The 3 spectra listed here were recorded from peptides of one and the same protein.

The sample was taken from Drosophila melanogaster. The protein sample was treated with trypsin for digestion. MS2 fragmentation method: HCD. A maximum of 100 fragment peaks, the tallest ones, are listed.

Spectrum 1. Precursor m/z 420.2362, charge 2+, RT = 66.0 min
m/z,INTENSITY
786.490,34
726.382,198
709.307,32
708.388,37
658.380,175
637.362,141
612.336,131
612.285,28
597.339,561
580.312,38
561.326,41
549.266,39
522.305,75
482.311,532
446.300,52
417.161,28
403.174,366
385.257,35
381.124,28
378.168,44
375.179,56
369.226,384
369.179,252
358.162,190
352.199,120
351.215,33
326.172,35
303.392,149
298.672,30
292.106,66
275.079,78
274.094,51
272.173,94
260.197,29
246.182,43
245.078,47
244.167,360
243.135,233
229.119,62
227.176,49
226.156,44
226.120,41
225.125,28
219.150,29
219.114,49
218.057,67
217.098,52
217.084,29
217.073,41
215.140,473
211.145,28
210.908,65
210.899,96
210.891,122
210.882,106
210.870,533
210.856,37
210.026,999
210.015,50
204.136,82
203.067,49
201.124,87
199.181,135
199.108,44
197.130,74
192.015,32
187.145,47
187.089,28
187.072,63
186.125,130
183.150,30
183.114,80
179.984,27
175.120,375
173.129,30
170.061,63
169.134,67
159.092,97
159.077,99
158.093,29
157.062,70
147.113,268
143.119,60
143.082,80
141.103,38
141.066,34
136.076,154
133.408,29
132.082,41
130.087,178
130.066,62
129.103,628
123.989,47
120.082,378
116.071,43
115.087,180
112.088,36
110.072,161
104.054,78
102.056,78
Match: LEDLPPR, 99%
Marked peaks: [(597.339, "y5"), (482.311, "y4"), (215.140, "a2"), (369.226, "y3"), (175.120, "y1"), (243.135, "b2"), (726.382, "y6"), (358.162, "b3"), (352.199, "y3-NH3"), (272.173, "y2"), (102.056, "immonium E"), (580.312, "y5-NH3"), (112.088, "immonium R-NH3"), (326.172, "internal DLP"), (351.215, "y3-H2O"), (158.093, "y1-NH3"), (225.125, "b2-H2O")]

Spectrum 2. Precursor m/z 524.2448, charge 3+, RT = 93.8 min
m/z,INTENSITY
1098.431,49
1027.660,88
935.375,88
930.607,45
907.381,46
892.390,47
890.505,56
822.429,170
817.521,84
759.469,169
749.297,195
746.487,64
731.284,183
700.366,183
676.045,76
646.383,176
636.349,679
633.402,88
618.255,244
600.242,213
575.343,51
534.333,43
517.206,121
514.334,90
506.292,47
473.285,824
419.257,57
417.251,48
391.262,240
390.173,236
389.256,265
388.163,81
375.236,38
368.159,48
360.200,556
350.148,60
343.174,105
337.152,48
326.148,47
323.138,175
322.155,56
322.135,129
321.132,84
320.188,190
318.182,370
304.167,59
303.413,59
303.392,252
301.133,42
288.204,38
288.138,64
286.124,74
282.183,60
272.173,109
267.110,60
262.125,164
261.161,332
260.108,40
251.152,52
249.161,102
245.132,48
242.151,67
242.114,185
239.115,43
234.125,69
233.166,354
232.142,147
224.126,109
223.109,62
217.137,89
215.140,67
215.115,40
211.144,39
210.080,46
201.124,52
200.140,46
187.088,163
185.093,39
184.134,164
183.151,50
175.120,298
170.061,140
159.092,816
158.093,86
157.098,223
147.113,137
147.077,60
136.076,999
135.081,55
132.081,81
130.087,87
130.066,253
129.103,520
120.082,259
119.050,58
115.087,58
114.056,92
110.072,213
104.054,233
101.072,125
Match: SYHETMWYIQGR, 99%
Marked peaks: [(136.076, "immonium Y"), (473.285, "y4"), (159.092, "immonium W"), (636.349, "y5"), (360.200, "y3"), (175.120, "y1"), (618.255, "b5"), (104.054, "immonium M"), (600.242, "b5-H2O"), (110.072, "immonium H"), (749.297, "b6"), (731.284, "b6-H2O"), (822.429, "y6"), (232.142, "y2"), (101.072, "immonium Q"), (517.206, "b4"), (343.174, "y3-NH3"), (935.375, "b7"), (158.093, "y1-NH3"), (388.163, "b3"), (242.151, "internal IQ"), (223.109, "a2"), (350.148, "internal WY"), (267.110, "internal HE"), (322.155, "internal WY-CO"), (1098.431, "b8"), (368.159, "internal HET"), (907.381, "a7"), (239.115, "internal HE-CO"), (301.133, "internal YH"), (215.115, "y2-NH3")]

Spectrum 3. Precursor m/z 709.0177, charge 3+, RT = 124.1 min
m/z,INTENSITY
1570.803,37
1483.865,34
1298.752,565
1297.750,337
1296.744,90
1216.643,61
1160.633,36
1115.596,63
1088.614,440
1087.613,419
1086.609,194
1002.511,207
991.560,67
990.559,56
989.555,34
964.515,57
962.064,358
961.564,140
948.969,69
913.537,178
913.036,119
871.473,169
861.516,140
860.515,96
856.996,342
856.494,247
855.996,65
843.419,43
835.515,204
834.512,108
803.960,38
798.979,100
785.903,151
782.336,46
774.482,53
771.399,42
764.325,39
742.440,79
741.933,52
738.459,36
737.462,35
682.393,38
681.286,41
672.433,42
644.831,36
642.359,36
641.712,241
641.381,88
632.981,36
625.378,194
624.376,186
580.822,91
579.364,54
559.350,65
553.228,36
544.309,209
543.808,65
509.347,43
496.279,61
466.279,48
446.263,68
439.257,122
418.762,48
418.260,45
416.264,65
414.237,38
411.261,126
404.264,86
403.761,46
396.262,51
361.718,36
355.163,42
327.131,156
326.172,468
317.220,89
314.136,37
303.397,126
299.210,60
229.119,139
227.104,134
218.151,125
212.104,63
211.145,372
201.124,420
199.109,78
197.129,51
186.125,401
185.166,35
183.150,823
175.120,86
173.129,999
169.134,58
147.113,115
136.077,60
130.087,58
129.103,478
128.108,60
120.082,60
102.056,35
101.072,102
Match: VEPNDPEQTIMYELYKR, 99%
Marked peaks: [(326.172, "b3"), (201.124, "a2"), (1002.511, "y7"), (871.473, "y6"), (785.903, "y12^2+"), (229.119, "b2"), (101.072, "immonium Q"), (175.120, "y1"), (948.969, "y15^2+"), (1115.596, "y8"), (1216.643, "y9"), (136.077, "immonium Y"), (579.364, "y4"), (466.279, "y3"), (843.419, "y13^2+"), (1570.803, "y12"), (632.981, "y15^3+"), (102.056, "immonium E")]

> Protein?
LD44914p (Dmel\CG1635, Q95TK5).

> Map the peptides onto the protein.
LEDLPPR (91-97), VEPNDPEQTIMYELYKR (270-286), SYHETMWYIQGR (427-438).

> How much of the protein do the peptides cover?
36 of 448 residues (8%).